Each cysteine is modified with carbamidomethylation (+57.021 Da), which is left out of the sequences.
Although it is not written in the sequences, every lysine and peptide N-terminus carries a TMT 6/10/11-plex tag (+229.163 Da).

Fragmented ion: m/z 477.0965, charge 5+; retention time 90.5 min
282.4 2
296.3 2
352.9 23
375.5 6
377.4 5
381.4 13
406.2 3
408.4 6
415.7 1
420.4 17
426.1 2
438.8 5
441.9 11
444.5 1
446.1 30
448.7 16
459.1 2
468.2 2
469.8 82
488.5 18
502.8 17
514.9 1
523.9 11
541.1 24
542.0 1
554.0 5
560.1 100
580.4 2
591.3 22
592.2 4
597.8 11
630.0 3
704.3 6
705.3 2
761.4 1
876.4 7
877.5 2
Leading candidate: TPYLGDVAIVVHPGKK
Confidence in the match: 99%
Runners-up: none close
Modifications: only the fixed ones | Formula: C103[13C]12H188N23[15N]3O27 | Theoretical neutral mass: 2380.4451 Da | Precursor mass error: +0.4 ppm | Matched intensity: 81% | Bond coverage: 7 of 15 | From protein: Dihydropyrimidinase-related protein 5 (Dpysl5, Q9EQF6) | Organism: Mus musculus
Annotated peaks: b_4++ 352.9, b_5++ 381.4, y_8+++ 446.1, y_9+++ 469.8, b_7++ 488.5, y_10+++ 502.8, b_8++ 523.9, y_11+++ 541.1, y_12+++ 560.1, b_3+ 591.3, b_3+ isotope 592.2, y_13+++ 597.8, b_10++ 630.0, b_4+ 704.3, b_4+ isotope 705.3, b_6+ 876.4, b_6+ isotope 877.5

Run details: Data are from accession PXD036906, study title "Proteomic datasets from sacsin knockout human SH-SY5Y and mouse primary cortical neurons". This sample is of Mus musculus origin. enzyme=trypsin. Fragmentation by CID. The fragment scans are low resolution (about ±0.5 m/z).